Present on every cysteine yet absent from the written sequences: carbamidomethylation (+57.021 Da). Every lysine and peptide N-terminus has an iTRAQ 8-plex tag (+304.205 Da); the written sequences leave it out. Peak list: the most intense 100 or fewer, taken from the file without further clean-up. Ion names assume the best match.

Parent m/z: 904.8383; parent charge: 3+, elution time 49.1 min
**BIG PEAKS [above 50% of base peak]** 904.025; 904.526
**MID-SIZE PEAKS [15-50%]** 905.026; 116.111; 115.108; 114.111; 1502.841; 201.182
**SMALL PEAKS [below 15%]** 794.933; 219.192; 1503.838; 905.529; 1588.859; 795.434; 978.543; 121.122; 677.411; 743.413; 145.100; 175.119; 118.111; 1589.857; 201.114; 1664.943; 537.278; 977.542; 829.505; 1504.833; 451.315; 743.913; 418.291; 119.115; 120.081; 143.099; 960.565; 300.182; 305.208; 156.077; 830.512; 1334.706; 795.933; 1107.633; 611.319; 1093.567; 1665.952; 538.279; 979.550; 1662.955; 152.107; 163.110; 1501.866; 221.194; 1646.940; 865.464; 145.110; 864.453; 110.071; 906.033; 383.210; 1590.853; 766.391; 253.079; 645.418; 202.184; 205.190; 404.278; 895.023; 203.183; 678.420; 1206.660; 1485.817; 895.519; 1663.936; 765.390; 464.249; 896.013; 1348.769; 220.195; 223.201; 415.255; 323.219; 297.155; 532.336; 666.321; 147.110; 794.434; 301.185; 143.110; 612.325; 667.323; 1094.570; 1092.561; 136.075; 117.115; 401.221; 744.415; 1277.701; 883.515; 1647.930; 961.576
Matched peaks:
451.32,y1
677.41,y3
404.28,b1
532.34,b2
645.42,b3
960.57,b6
1107.63,b7
1348.77,b9
136.08,Imm-Y
305.21,cleaved tag
114.11,reporter ion
115.11,reporter ion
116.11,reporter ion
117.12,reporter ion
118.11,reporter ion
119.12,reporter ion
121.12,reporter ion
678.42,y3 13C
961.58,b6 13C
Best candidate: VQITVDFIQPAQNNYPEK, 90%
Mods: only the fixed ones
Formula: C109[13C]14H194N30[15N]2O36
Calculated monoisotopic mass: 2711.4744 Da
Mass error: +6.9 ppm
Intensity explained: 20%
Taxon: Penaeus vannamei
Precursor neutral mass: 2711.493 Da
Order taken from the database: T4-D6, I8-Q9, P10-Y15, P16-E17

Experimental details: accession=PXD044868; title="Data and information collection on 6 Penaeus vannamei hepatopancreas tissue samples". Origin (species): Penaeus vannamei. Conditions of this sample: material: hepatopancreas; treatment: white spot syndrome virus infection; time: 12 h post infection. Peptides were produced with trypsin as the protease. Instrument: Q Exactive HF.